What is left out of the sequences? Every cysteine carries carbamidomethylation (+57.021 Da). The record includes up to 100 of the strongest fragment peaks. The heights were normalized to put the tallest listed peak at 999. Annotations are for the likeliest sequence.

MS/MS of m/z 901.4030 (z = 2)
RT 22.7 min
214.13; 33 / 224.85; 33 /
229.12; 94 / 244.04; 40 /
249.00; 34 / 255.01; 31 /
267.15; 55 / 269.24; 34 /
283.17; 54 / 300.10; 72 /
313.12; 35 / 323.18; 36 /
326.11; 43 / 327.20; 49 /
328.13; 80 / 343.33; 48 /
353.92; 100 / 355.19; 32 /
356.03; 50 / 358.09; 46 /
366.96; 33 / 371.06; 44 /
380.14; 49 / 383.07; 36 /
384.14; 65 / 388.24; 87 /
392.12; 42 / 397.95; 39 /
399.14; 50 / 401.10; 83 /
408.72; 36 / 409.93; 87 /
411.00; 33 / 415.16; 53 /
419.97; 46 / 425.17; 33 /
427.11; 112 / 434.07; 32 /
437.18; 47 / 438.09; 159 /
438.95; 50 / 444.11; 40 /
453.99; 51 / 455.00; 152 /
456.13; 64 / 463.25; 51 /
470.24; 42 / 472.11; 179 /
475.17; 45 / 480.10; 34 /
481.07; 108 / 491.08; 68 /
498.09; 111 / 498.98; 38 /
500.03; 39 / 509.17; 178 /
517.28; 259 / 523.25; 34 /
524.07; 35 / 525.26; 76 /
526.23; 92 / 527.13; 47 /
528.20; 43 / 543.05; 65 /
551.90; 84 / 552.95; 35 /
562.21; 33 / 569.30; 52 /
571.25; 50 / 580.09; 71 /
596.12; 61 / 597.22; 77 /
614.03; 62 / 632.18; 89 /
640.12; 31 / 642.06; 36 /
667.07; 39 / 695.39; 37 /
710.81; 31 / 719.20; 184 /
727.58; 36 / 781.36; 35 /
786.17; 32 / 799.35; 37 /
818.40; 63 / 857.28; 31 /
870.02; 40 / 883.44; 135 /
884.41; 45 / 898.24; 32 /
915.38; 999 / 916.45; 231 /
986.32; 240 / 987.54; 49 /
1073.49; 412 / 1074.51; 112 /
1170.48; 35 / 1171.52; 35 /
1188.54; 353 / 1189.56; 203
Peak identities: y_3+ 388.24, y_4+ 517.28, y_5+ 632.18, y_6+ 719.20, y_7+ 818.40, y_8+ 915.38, y_9+ 986.32, y_10+ 1073.49, y_11+ 1188.54, b_4+ 401.10, b_5+ 472.11, y_11-NH3+ 1171.52, b_4-H2O+ 383.07, b_4-NH3+ 384.14, b_5-NH3+ 455.00, b_6-NH3+ 526.23, b_7-H2O+ 596.12, b_7-NH3+ 597.22, a_5+ 444.11, b_5-NH3+ 13C 456.13, y_8+ 13C 916.45, y_10+ 13C 1074.51, y_11+ 13C 1189.56
Possible peptides:
#1 GDNNAAADSAPVSDENVR (prob. 99%)
Modifications: none; Molecular formula: C70H112N24O32; Theoretical neutral mass: 1800.7874 Da; Error: +2.2 ppm; Backbone bonds with an ion: 11 of 17; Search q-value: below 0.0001; Protein's organism: Bacillus subtilis

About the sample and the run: The sample material stems from Bacillus subtilis subsp. subtilis NCIB 3610 = ATCC 6051 = DSM 10. The sample: strain: NCIB 3610; material: pellicle biofilm cells; time: 32 h. Protease for the digest: trypsin. Fragmented by HCD. Fragment tolerance: 0.5 m/z.